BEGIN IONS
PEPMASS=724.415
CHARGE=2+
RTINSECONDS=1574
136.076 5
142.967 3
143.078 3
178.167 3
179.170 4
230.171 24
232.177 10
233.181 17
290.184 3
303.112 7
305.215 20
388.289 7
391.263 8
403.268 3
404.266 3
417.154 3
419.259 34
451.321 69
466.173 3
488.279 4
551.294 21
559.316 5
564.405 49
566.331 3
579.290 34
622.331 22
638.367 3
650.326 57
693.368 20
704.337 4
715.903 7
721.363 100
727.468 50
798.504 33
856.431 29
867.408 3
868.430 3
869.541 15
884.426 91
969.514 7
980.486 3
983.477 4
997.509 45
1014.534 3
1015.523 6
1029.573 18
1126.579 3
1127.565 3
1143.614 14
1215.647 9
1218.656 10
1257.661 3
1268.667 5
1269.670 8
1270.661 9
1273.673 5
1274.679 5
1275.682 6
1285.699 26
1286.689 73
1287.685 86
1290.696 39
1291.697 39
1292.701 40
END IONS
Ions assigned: y1 +K[TMTpro] (451.321) | y2 +L (564.405) | y3 +Y (727.468) | y4 +A (798.504) | y5 +A (869.541) | y6 +C[Carbamidomethyl] (1029.573) | b1 +[TMTpro]-N (419.259) | b2 +C[Carbamidomethyl] (579.290) | b3 +A (650.326) | b4 +A (721.363) | b5 +Y (884.426) | b6 +L (997.509) | b4-NH3 (704.337) | b5-NH3 (867.408) | b6-NH3 (980.486) | a1 (391.263) | a2 (551.294) | a3 (622.331) | a4 (693.368) | a5 (856.431) | a6 (969.514) | precursor-NH3 2+ (715.903) | internal C[Carbamidomethyl]AA (303.112) | internal C[Carbamidomethyl]AAY (466.173) | imm Y (136.076) | cleaved tag (305.215)
Interpretation: [TMTpro]-NC[Carbamidomethyl]AAYLK[TMTpro] - 0.99
Monoisotopic mass: 1446.8150 Da | Matched intensity: 60% | Cleavages seen: 6 of 6 | Measured neutral mass: 1446.815 Da | Residues whose order the peaks leave open: none

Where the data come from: The sample material stems from Homo sapiens. The peptides come from proteins digested with trypsin. Fragmentation by HCD.